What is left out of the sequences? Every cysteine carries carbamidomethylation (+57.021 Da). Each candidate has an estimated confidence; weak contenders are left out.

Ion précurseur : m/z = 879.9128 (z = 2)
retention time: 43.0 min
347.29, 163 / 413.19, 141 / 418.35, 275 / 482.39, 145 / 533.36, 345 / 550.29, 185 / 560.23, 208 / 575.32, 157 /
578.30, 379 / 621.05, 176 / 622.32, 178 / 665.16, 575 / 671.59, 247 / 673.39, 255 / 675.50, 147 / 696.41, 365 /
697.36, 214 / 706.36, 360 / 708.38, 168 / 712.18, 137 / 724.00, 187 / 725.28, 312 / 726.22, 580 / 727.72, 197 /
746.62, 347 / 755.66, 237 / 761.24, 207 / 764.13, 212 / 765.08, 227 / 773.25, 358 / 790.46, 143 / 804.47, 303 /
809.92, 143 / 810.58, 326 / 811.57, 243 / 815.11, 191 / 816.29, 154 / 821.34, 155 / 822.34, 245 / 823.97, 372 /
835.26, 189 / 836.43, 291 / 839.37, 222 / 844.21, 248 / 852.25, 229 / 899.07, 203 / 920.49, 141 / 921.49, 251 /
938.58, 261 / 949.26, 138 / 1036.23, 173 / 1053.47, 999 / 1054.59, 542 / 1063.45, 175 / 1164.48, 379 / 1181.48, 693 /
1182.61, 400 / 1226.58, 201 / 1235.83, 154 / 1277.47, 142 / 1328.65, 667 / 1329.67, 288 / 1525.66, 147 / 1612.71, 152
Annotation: 347.29 [y3], 418.35 [y4], 533.36 [y5], 696.41 [y6], 810.58 [y7], 938.58 [y8], 1053.47 [y9], 1181.48 [y10], 1328.65 [y11], 665.16 [y11^2], 773.25 [y13^2], 578.30 [b5], 706.36 [b6], 821.34 [b7], 1063.45 [b9], 1226.58 [b10], 1525.66 [b13], 1612.71 [b14], 920.49 [y8-H2O], 413.19 [b4-H2O], 560.23 [b5-H2O], 550.29 [a5], 921.49 [y8-NH3 or a8], 697.36 [y6 13C], 1054.59 [y9 13C], 1182.61 [y10 13C], 1329.67 [y11 13C]
Possible identities:
1. ITSEFQDQNYDALSK [99%]
Modified residues: none
Calculated mass: 1757.8108 Da
Precursor error: +0.1 ppm
Intensity explained: 52%
Protein's organism: Trypanosoma cruzi
Measured neutral mass: 1757.811 Da

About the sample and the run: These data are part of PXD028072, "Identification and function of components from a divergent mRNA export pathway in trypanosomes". Species sampled: Trypanosoma cruzi Dm28c. Conditions of this sample: strain: Dm28c; genotype: wild type. Cleavage enzyme: trypsin. Instrument for these spectra: LTQ Orbitrap XL ETD. MS2 resolution: low (0.5 m/z tolerance).